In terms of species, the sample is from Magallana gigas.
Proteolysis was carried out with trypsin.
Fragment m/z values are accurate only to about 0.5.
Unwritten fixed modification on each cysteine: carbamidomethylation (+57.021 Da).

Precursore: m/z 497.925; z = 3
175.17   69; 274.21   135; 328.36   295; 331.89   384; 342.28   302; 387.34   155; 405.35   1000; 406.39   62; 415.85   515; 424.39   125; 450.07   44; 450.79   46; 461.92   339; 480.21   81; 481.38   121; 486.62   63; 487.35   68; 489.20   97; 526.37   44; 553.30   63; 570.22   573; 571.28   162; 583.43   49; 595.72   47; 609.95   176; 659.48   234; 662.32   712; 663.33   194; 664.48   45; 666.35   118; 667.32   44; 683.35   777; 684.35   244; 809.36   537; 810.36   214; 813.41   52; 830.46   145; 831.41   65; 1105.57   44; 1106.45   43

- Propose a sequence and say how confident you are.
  {"INVNEIFCDLVR": "firm"}

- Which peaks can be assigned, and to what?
  175.17 (y1), 274.21 (y2), 331.89 (y5^2), 342.28 (b6^2), 387.34 (y3), 405.35 (y6^2), 415.85 (b7^2), 461.92 (y7^2), 526.37 (y8^2), 570.22 (b5), 571.28 (b5 M+1), 583.43 (y9^2), 609.95 (b10^2), 659.48 (b11^2), 662.32 (y5), 663.33 (y5 M+1), 666.35 (b6-NH3), 667.32 (b6-NH3 M+1), 683.35 (b6), 684.35 (b6 M+1), 809.36 (y6), 810.36 (y6 M+1), 813.41 (b7-NH3), 830.46 (b7), 831.41 (b7 M+1), 1105.57 (b9)

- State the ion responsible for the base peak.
  m/z 405.35 corresponds to y6^2, i.e. the last 6 residues (FCDLVR), charge 2+.